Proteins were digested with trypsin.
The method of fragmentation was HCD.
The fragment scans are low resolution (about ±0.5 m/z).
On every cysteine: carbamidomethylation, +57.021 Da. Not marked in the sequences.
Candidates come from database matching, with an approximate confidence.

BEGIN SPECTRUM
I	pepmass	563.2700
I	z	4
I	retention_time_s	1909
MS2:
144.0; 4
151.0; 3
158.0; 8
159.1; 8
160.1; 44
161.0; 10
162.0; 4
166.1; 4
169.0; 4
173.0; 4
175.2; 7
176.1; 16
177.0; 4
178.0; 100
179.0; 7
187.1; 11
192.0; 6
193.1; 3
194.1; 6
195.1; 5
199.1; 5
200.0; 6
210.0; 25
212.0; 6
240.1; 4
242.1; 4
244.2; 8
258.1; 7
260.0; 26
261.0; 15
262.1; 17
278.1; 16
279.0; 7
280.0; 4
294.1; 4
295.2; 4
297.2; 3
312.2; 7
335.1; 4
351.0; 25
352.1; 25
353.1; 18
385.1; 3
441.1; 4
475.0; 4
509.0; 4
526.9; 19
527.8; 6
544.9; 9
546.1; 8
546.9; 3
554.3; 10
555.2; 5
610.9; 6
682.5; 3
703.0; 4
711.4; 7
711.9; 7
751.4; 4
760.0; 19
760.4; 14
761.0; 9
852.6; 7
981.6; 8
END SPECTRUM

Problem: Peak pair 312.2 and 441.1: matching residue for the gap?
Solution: Observed 128.9, residue mass 129.0, matched to glutamate (E).

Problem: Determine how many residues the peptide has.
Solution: 20 amino acid residues.

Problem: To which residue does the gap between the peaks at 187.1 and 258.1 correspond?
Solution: gap=71.0; residue=alanine (A); residue mass=71.0

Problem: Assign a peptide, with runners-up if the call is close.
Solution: ADAGEQCPPSQQEGLKLEHR
Certainty: high
Other candidates: none

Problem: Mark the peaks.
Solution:
mz,ion
760.0,y13++
187.1,b2
554.3,y4
981.6,y8
159.1,a2
852.6,y7
711.4,y12++
258.1,b3
175.2,y1
312.2,y2
441.1,y3
295.2,y2-NH3
240.1,b3-H2O
169.0,b2-H2O
682.5,y5
297.2,b4-H2O